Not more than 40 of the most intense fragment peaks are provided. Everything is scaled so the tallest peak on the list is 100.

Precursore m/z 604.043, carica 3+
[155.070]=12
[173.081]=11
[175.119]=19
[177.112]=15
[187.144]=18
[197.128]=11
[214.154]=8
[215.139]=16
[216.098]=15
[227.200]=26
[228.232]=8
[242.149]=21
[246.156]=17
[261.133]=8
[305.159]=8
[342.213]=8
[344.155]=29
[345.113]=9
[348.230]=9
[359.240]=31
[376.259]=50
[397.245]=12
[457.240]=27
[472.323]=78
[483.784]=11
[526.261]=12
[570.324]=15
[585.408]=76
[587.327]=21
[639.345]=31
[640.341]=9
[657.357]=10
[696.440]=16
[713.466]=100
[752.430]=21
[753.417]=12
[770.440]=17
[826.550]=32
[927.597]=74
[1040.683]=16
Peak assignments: y1 +R at 175.119, y2 +A at 246.156, y3 +L at 359.240, y4 +L at 472.323, y5 +I at 585.408, y6 +Q at 713.466, y7 +L at 826.550, y8 +T at 927.597, y9 +I at 1040.683, b2 +TN at 216.098, b3 +Q at 344.155, b4 +I at 457.240, b5 +I at 570.324, b6 +S at 657.357, b7 +L at 770.440, y3-NH3 at 342.213, y6-NH3 at 696.440, b6-H2O at 639.345, b7-H2O at 752.430, b7-NH3 at 753.417, int. IT-CO at 187.144, int. IT-H2O at 197.128, int. QI-CO at 214.154, int. IT at 215.139, int. QI at 242.149
Best match: TNQIISLITLQILLAR
Chance of being right: 99%
PTMs: none
Elemental formula: C82H148N22O23
Theoretical neutral mass: 1809.1088 Da
Bonds covered: 14 of 15
Organism: Drosophila melanogaster
Residues the ladder does not order: T1-N2

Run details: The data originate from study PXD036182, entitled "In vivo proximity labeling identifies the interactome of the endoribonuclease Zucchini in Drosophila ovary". Sampled organism(s): Drosophila melanogaster. TurboID proximity labeling in Drosophila ovaries was used to map the proximal proteome of the piRNA biogenesis endoribonuclease Zucchini (Zuc). Biotinylated peptides from ovaries expressing Zuc-TurboID were compared with a control TurboID construct, here a nuclear export signal (NES) TurboID. Sample conditions: material: ovary; extract: streptavidin-enriched biotinylated peptides. Peptides were generated by digestion with trypsin. Measured on Orbitrap Eclipse (HCD).